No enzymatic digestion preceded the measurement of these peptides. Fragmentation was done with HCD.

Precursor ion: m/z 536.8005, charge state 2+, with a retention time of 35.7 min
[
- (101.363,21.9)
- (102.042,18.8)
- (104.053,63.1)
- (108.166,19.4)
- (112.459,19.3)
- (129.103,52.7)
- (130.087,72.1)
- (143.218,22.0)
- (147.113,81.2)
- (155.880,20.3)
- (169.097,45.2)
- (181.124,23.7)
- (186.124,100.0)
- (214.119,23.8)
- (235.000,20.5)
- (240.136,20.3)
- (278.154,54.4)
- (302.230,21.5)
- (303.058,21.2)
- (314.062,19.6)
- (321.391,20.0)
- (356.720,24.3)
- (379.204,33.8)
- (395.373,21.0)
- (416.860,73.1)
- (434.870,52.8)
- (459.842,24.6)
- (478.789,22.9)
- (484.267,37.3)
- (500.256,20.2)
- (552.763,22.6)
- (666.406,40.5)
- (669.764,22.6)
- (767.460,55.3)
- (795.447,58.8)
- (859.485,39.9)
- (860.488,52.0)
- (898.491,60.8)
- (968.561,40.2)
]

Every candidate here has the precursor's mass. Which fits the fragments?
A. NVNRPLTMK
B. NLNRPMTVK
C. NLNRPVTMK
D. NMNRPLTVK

NVNRPLTMK (A).

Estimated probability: 99%
Identified fragments:
y1: 147.113
y2: 278.154
y3: 379.204
y7: 859.485
b2: 214.119
b4: 484.267
b7: 795.447
y1-H2O: 129.103
y1-NH3: 130.087
a2: 186.124
immonium M: 104.053